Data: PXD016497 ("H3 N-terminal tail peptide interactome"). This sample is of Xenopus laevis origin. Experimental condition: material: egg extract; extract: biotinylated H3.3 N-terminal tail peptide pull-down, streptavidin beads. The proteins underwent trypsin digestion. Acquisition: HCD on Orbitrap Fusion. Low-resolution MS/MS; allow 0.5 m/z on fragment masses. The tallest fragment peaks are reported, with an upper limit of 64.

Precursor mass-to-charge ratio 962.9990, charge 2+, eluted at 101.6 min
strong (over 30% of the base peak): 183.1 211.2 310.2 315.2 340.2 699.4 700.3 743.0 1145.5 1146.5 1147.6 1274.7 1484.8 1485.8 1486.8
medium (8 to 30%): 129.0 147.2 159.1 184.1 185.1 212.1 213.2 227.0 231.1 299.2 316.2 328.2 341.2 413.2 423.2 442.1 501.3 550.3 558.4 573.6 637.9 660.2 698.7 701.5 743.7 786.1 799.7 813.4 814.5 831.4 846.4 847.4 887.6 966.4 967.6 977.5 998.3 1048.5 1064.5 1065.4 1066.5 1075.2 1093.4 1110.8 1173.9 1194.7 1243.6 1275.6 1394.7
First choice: ETPLPIEPAMFPTWPAK (confident, 99%)
Mods: none | Formula: C92H137N19O24S | Bonds covered: 12 of 16 | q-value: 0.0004 | Precursor neutral mass: 1923.983 Da
Ion assignments:
y1: 147.2
y3: 315.2
y4: 501.3
y6: 699.4
y7: 846.4
y8: 977.5
y9: 1048.5
y10: 1145.5
y11: 1274.7
y11^2+: 637.9
y13: 1484.8
y13^2+: 743.0
y14^2+: 799.7
b2: 231.1
b3: 328.2
y1-H2O: 129.0
b2-H2O: 213.2
b3-H2O: 310.2
b4-H2O: 423.2
a4: 413.2
imm(W): 159.1
y6 M+1: 700.3
y11 M+1: 1275.6